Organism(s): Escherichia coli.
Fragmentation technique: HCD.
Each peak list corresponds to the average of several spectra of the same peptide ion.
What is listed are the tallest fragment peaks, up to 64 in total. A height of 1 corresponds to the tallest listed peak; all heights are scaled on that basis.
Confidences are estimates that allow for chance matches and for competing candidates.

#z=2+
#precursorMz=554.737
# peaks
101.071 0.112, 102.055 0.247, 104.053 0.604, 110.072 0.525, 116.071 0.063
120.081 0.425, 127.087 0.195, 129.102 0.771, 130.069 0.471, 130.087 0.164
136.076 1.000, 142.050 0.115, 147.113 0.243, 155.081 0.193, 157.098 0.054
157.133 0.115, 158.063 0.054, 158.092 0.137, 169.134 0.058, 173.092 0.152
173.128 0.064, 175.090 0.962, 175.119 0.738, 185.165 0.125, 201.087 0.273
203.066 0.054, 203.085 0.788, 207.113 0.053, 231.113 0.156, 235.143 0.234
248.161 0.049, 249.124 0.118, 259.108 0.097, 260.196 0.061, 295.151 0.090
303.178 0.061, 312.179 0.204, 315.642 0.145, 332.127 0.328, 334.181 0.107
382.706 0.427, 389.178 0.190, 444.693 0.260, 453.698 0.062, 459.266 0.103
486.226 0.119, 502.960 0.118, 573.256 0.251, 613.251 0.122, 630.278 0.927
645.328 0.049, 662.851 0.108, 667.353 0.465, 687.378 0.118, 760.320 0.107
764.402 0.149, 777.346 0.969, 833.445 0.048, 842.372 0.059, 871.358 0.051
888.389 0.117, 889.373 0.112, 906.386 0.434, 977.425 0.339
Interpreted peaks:
ion	m/z
y6	777.346
a2	175.090
y5	630.278
b2	203.085
y1	175.119
imm(M)	104.053
imm(H)	110.072
y7	906.386
imm(F)	120.081
y8	977.425
b3	332.127
int(AE)	201.087
y7-H2O^2	444.693
y4	573.256
imm(E)	102.055
y2	312.179
y6^2	389.178
int(AE-CO)	173.092
y5^2	315.642
y1-NH3	158.092
y5-NH3	613.251
y3	486.226
y6-NH3	760.320
y2-NH3	295.151
y7^2	453.698
Leading candidate: MAEFGSC(+71.04)HR
Probability: 99%
PTMs: propionamide on C7; Calculated monoisotopic mass: 1107.4590 Da; Cleavages seen: 8 of 8; Source protein: Threonine--tRNA ligase (thrS, P0A8M3); Protein positions: 355-363; Order not shown by the fragments: none